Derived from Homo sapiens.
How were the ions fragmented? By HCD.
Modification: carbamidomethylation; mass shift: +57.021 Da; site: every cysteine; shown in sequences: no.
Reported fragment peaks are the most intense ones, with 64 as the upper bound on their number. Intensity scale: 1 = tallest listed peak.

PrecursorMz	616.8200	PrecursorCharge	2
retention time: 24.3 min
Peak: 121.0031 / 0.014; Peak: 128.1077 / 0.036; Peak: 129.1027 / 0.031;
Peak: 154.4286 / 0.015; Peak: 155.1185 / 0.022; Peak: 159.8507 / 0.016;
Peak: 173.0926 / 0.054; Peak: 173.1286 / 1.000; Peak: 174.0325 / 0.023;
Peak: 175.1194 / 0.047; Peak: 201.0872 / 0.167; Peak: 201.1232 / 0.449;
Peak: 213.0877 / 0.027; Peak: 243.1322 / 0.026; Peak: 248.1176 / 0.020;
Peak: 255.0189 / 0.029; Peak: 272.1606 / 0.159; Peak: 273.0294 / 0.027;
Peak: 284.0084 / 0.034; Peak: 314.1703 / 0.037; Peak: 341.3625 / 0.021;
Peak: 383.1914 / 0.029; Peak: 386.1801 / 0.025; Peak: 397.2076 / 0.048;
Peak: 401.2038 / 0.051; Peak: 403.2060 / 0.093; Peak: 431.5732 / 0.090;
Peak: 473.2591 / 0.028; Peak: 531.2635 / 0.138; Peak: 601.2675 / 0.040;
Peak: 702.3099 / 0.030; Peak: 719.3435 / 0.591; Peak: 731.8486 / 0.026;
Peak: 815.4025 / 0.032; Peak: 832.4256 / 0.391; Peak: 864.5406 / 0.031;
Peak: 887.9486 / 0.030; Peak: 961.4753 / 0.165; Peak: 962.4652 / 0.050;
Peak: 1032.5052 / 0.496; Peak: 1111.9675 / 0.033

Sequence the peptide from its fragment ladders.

Precursor record: m/z 616.8200 | charge 2+ | neutral mass 1231.625 Da.

y-ion ladder, read starting at the C-terminus, from H2O plus a proton (19.018):
y1 175.1194: +156.1016 = R
y3 403.2060: +228.0866 = possibly M + P, or N + N
y4 531.2635: +128.0575 = Q
y6 719.3435: +188.0800 = possibly G + M, or S + T
y7 832.4256: +113.0821 = L/I
y8 961.4753: +129.0497 = E
y9 1032.5052: +71.0299 = A
From the final y ion to the whole peptide (MH+): 200.13 = possibly L/I + S, or T + V

From the N-terminus, the b series, with one proton (1.007) as its origin:
b2 201.1232: +200.1159 = possibly L/I + S, or T + V
b3 272.1606: +71.0374 = A
b4 401.2038: +129.0432 = E

Together the steps give <200.1159>AEL<188.0800>Q<228.0866>R, with each open stretch written as its mass. L is written for L/I.

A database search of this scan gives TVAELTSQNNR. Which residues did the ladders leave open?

TV weighs 200.116, for the gap of 200.1159.
TS weighs 188.080, for the gap of 188.0800.
NN weighs 228.086, for the gap of 228.0866.
Calculated mass 1231.616 Da; observed 1231.625 Da.

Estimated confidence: 90%
Peak labels: 173.0926 [int AE-CO]; 173.1286 [a2]; 175.1194 [y1]; 201.0872 [int AE]; 201.1232 [b2]; 243.1322 [int EL]; 272.1606 [b3]; 314.1703 [int AEL]; 383.1914 [b4-H2O]; 386.1801 [y3-NH3]; 401.2038 [b4]; 403.2060 [y3]; 531.2635 [y4]; 601.2675 [y5-NH3]; 702.3099 [y6-NH3]; 719.3435 [y6]; 815.4025 [y7-NH3]; 832.4256 [y7]; 961.4753 [y8]; 1032.5052 [y9]